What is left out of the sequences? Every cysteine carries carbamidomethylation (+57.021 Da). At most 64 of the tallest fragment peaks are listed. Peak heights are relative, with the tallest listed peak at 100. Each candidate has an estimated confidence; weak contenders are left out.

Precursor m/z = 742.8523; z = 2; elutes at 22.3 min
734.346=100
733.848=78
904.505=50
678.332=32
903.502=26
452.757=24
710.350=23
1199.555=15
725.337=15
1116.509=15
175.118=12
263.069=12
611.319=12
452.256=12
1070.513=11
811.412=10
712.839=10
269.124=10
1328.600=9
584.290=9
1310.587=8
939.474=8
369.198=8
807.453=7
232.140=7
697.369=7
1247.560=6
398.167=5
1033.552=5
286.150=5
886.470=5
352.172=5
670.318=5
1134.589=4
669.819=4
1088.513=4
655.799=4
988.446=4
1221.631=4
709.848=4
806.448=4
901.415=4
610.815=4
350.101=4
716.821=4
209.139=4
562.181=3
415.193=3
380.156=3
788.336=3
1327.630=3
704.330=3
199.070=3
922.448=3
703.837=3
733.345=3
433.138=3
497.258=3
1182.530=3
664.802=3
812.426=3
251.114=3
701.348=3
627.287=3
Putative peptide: EREMQNLSQHGR
Assignment confidence: 0.99
Modified residues: none | Elemental formula: C58H97N23O21S | Mass error: -3.3 ppm | Source protein: Secretory carrier-associated membrane protein 1 (SCAMP1, O15126) | Precursor neutral mass: 1483.690 Da | Stretches of unproven order: none
Fragment assignments:
734.346=100 "prec-NH3^2"
733.848=78 "prec-H2O^2"
904.505=50 "n/a"
678.332=32 "y11^2"
903.502=26 "n/a"
452.757=24 "n/a"
710.350=23 "n/a"
1199.555=15 "y10"
725.337=15 "n/a"
1116.509=15 "b9"
175.118=12 "y1"
263.069=12 "n/a"
611.319=12 "n/a"
452.256=12 "n/a"
1070.513=11 "y9"
811.412=10 "y7"
712.839=10 "n/a"
269.124=10 "b2-NH3"
1328.600=9 "n/a"
584.290=9 "y5"
1310.587=8 "b11"
939.474=8 "y8"
369.198=8 "y3"
807.453=7 "n/a"
232.140=7 "y2"
697.369=7 "y6"
1247.560=6 "n/a"
398.167=5 "b3-NH3"
1033.552=5 "n/a"
286.150=5 "b2"
886.470=5 "n/a"
352.172=5 "y3-NH3"
670.318=5 "y11-NH3^2 13C"
1134.589=4 "n/a"
669.819=4 "y11-NH3^2"
1088.513=4 "a9"
655.799=4 "b11^2"
988.446=4 "b8"
1221.631=4 "n/a"
709.848=4 "n/a"
806.448=4 "n/a"
901.415=4 "b7"
610.815=4 "n/a"
350.101=4 "n/a"
716.821=4 "n/a"
209.139=4 "n/a"
562.181=3 "n/a"
415.193=3 "b3"
380.156=3 "n/a"
788.336=3 "b6"
1327.630=3 "n/a"
704.330=3 "n/a"
199.070=3 "n/a"
922.448=3 "y8-NH3"
703.837=3 "n/a"
733.345=3 "n/a"
433.138=3 "n/a"
497.258=3 "y4"
1182.530=3 "y10-NH3"
664.802=3 "n/a"
812.426=3 "n/a"
251.114=3 "n/a"
701.348=3 "n/a"
627.287=3 "b10^2"

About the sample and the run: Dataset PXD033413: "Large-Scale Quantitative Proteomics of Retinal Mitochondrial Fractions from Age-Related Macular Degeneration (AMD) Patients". Sample: Homo sapiens. The sample: material: retinal pigment epithelium, organelle-enriched fraction; clinical group: no AMD (Minnesota Grading System stage 1). Cleaved with trypsin. Instrument: Orbitrap Fusion Lumos.